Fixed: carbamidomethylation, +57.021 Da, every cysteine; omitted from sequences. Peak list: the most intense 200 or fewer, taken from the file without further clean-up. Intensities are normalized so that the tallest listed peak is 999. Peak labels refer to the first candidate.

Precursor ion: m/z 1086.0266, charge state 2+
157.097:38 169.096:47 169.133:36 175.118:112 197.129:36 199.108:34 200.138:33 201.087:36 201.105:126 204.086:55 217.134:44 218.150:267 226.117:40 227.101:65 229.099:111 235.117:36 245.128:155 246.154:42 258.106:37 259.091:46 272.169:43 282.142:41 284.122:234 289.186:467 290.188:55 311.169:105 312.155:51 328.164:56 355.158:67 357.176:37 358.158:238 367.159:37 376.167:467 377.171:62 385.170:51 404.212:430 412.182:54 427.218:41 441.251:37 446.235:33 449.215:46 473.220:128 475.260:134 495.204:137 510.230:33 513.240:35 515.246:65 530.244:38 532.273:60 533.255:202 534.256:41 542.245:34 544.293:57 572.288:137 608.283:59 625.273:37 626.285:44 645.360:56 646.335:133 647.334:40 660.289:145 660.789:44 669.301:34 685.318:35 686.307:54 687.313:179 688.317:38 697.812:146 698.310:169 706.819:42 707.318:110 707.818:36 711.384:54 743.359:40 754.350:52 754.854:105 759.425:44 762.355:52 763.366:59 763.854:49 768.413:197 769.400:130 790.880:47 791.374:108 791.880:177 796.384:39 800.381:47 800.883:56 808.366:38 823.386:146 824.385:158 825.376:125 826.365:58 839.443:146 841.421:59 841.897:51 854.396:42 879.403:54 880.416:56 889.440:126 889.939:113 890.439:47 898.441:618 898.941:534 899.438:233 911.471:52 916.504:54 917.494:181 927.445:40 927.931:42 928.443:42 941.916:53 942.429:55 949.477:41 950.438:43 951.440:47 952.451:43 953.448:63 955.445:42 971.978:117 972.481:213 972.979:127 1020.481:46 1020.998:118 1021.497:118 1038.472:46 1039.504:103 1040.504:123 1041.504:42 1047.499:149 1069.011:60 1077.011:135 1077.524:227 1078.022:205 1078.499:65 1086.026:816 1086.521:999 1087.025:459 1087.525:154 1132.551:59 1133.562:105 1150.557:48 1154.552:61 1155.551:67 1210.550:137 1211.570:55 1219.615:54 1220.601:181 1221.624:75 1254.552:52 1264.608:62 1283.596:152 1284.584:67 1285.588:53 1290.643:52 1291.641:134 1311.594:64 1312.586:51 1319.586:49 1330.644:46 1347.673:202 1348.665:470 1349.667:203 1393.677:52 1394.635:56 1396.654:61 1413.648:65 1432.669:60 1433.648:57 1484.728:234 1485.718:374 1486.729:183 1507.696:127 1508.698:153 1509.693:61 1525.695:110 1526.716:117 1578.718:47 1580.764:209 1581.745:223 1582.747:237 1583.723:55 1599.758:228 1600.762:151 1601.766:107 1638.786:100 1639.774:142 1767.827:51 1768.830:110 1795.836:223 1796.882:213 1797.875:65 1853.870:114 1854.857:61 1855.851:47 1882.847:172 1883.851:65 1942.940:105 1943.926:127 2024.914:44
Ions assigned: int PV-CO (169.133) | int PV (197.129) | y2-H2O (200.138) | a2 (201.105) | int PF-CO (217.134) | y2 (218.150) | b2 (229.099) | int PF (245.128) | int DAA (258.106) | y3 (289.186) | y3 13C (290.188) | int PVN (311.169) | b3-H2O (358.158) | b3 (376.167) | b3 13C (377.171) | y4 (404.212) | int PFPV (441.251) | b4 (473.220) | y5-H2O (515.246) | y5 (533.255) | y5 13C (534.256) | a5 (544.293) | b5 (572.288) | y6 (646.335) | y6 13C (647.334) | b6-NH3 (669.301) | b14-H2O^2 (697.812) | b14-NH3^2 (698.310) | b14^2 (706.819) | y15^2 (743.359) | b15-H2O^2 (754.350) | b15-NH3^2 (754.854) | y7 (759.425) | b15^2 (763.366) | y16-H2O^2 (791.374) | y16-NH3^2 (791.880) | y16^2 (800.381) | y16^2 13C (800.883) | b7 (823.386) | b8 (880.416) | y18-H2O^2 (889.440) | y18-H2O^2 13C (889.939) | y18-H2O^2 13C2 (890.439) | y18^2 (898.441) | y18^2 13C (898.941) | y18^2 13C2 (899.438) | y9 (917.494) | b18^2 (941.916) | b9 (951.440) | b9 13C (952.451) | y19^2 (971.978) | y19^2 13C (972.481) | y19^2 13C2 (972.979) | b10-H2O (1020.481) | b10 (1038.472) | parent-H2O^2 (1077.011) | parent-NH3^2 (1077.524) | parent-NH3^2 13C (1078.022) | parent^2 (1086.026) | parent^2 13C (1086.521) | parent^2 13C2 (1087.025) | parent^2 13C3 (1087.525) | y11 (1133.562) | y12 (1220.601) | b12 (1254.552) | y13 (1291.641) | b13 (1311.594) | y14-H2O (1330.644) | y14 (1348.665) | y14 13C (1349.667) | b14-H2O (1394.635) | y15 (1485.718) | y15 13C (1486.729) | b15-H2O (1507.696) | b15-NH3 (1508.698) | b15-NH3 13C (1509.693) | b15 (1525.695) | y16-H2O (1581.745) | y16-NH3 (1582.747) | y16 (1599.758) | y16 13C (1600.762) | y16 13C2 (1601.766) | b16 (1638.786) | b17 (1767.827) | a18 (1854.857) | a18 13C (1855.851) | b18 (1882.847) | b18 13C (1883.851) | y19 (1942.940) | b20 (2024.914)
Rank 1: MPFPVNHGASSEGTLLQ[Deamidated]DAAK
Match confidence: high, 98%
Alternatives: none
Modifications: deamidation on Q17 | Calculated mass: 2170.0365 Da | Precursor error: +1.0 ppm | Explained intensity: 63% | Bond coverage: 18 of 20 | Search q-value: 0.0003 | Stretches of unproven order: M1-P2, S11-E12

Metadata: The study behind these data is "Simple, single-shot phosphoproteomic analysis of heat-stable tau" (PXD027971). Organisms in this study: Macaca mulatta and Rattus norvegicus. For digestion, trypsin was used. Instrument: Q Exactive.